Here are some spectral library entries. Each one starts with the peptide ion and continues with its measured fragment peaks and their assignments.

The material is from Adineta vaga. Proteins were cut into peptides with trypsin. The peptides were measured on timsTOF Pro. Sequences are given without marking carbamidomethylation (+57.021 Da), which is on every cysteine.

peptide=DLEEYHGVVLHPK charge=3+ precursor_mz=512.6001
213.087 | 5%
226.123 | 4%
244.165 | 24% <y2>
265.620 | 3%
344.668 | 4%
381.223 | 4% <y3>
394.224 | 5%
429.157 | 4%
479.325 | 4%
488.549 | 4%
494.311 | 5% <y4>
506.309 | 18%
525.298 | 16% <y9++>
531.223 | 6%
538.712 | 4%
556.284 | 7%
559.221 | 8%
560.211 | 7%
579.734 | 4%
580.830 | 5%
589.798 | 4%
593.379 | 15% <y5>
598.239 | 6%
604.801 | 4%
610.738 | 6%
615.745 | 5%
616.243 | 6%
618.249 | 5%
630.365 | 4%
636.835 | 4%
643.366 | 11%
645.340 | 26% <y11-H2O++>
646.265 | 4%
648.254 | 4%
654.340 | 65% <y11++>
654.366 | 4%
654.857 | 7%
685.325 | 5%
687.313 | 6%
692.447 | 12% <y6>
715.305 | 11%
721.392 | 4%
749.464 | 49% <y7>
750.492 | 4%
796.366 | 5%
799.421 | 4%
807.433 | 7%
814.369 | 13%
814.392 | 5%
886.526 | 37% <y8>
899.469 | 5%
909.444 | 4%
927.454 | 19%
934.461 | 4%
1036.525 | 5%
1046.508 | 10%
1049.593 | 4% <y9>
1064.519 | 9%
1160.621 | 26% <y10-H2O>
1289.675 | 41% <y11-H2O>
1307.674 | 100% <y11>
1393.589 | 13%
1430.743 | 12%
2355.246 | 22%
Assignment confidence: 0.99

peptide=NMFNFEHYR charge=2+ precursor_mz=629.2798
218.096 | 4% <a2>
246.092 | 5% <b2>
261.114 | 3%
338.184 | 10% <y2>
358.121 | 2%
376.133 | 2% <b3-NH3>
376.181 | 2% <y5++>
393.160 | 12% <b3>
414.181 | 2% <internal FEH>
475.243 | 21% <y3>
498.224 | 3% <y7-NH3++>
507.201 | 4% <b4>
572.255 | 11% <y8++>
586.274 | 3% <y4-H2O>
590.248 | 3%
604.285 | 30% <y4>
605.366 | 3%
611.755 | 5%
614.268 | 5%
620.767 | 7% <precursor-NH3++>
654.274 | 3% <b5>
655.251 | 3%
675.291 | 2%
689.384 | 5%
690.334 | 3%
732.406 | 2%
734.325 | 4% <y5-NH3>
751.354 | 43% <y5>
761.337 | 6%
765.403 | 3%
788.452 | 3%
831.347 | 3%
838.356 | 3%
845.481 | 2%
848.369 | 9% <y6-NH3>
858.371 | 3%
865.396 | 83% <y6>
875.368 | 14%
902.495 | 4%
915.421 | 3%
977.429 | 3%
995.439 | 16% <y7-NH3>
1001.559 | 3%
1012.464 | 100% <y7>
1015.570 | 3%
1022.444 | 22%
1075.457 | 3%
1109.482 | 4%
1136.474 | 6%
1143.506 | 22% <y8>
1153.486 | 23%
1153.493 | 9%
1158.597 | 4%
1198.515 | 5%
1205.479 | 3%
1222.499 | 9%
1240.525 | 14%
1240.656 | 7%
1257.551 | 27% <precursor>
1257.695 | 8%
1886.031 | 7%
2292.167 | 3%
4827.230 | 21%
5000.000 | 7%
Assignment confidence: 0.99

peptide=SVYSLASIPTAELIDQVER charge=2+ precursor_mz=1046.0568
359.187 | 4%
369.212 | 6% <internal ASIP>
419.193 | 10% <b4-H2O>
437.203 | 6% <b4>
504.254 | 5%
514.266 | 10% <y4-NH3>
532.278 | 15% <b5-H2O>
550.290 | 12% <b5>
576.301 | 5%
584.302 | 3%
593.331 | 3% <a6>
601.299 | 9%
602.341 | 3%
603.284 | 3%
603.314 | 16% <b6-H2O>
618.327 | 4%
619.305 | 7%
621.326 | 22% <b6>
635.338 | 4%
646.315 | 16% <y5>
646.325 | 5%
654.315 | 4%
672.335 | 7%
690.347 | 43% <b7-H2O>
696.368 | 4%
708.355 | 21% <b7>
714.379 | 16%
715.393 | 6%
740.302 | 5%
757.419 | 3%
759.403 | 8% <y6>
767.404 | 3%
785.417 | 21%
793.444 | 4% <a8>
803.432 | 52% <b8-H2O>
821.439 | 11% <b8>
872.484 | 4% <y7>
949.463 | 3%
952.998 | 3% <y17++>
967.486 | 4%
1036.537 | 7%
1049.002 | 4%
1122.561 | 7%
1124.559 | 7%
1234.635 | 4%
1235.649 | 5%
1270.663 | 100% <y11>
1383.749 | 12% <y12>
1470.777 | 7% <y13>
1541.815 | 5% <y14>
1904.993 | 7% <y17>
2072.916 | 6%
2074.085 | 13%
2078.038 | 5%
2089.996 | 46%
2091.105 | 14% <precursor>
2095.906 | 7%
2405.226 | 4%
3134.538 | 19%
3140.353 | 12%
3140.615 | 23%
4162.272 | 4%
4188.904 | 24%
5000.000 | 62%
Assignment confidence: 0.99

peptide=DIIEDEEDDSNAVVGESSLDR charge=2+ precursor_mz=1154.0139
203.131 | 1%
229.121 | 2% <b2>
243.138 | 2%
290.140 | 2%
290.148 | 1% <y2>
342.203 | 5% <b3>
403.232 | 2% <y3>
471.247 | 7% <b4>
490.262 | 8% <y4>
492.267 | 2%
538.213 | 1%
569.269 | 1%
577.296 | 25% <y5>
618.185 | 2%
670.295 | 1%
687.326 | 2%
697.309 | 3% <b6-H2O>
706.330 | 9% <y6>
715.315 | 9% <b6>
731.267 | 4%
763.359 | 77% <y7>
767.369 | 1%
816.367 | 2%
845.361 | 4%
861.877 | 1%
862.426 | 66% <y8>
919.394 | 1%
959.385 | 5% <b8>
960.500 | 1%
961.500 | 16% <y9>
962.473 | 2%
975.410 | 2%
983.449 | 1%
1014.453 | 1%
1030.939 | 2% <y19-H2O++>
1032.534 | 7% <y10>
1074.413 | 6% <b9>
1081.550 | 1%
1136.985 | 2%
1143.434 | 1% <b10-H2O>
1145.009 | 10% <precursor-H2O++>
1146.573 | 4% <y11>
1148.591 | 4%
1149.526 | 1%
1161.439 | 5% <b10>
1233.601 | 4% <y12>
1275.487 | 2% <b11>
1280.139 | 1%
1316.534 | 3%
1328.510 | 1% <b12-H2O>
1346.521 | 11% <b12>
1349.648 | 1%
1427.572 | 2% <b13-H2O>
1445.584 | 12% <b13>
1446.974 | 1%
1463.664 | 3% <y14>
1526.668 | 3% <b14-H2O>
1544.668 | 4% <b14>
1965.812 | 9% <y18>
2078.898 | 11% <y19>
2288.986 | 23%
2307.010 | 100% <precursor>
4620.761 | 4%
5000.000 | 5%
Assignment confidence: 0.99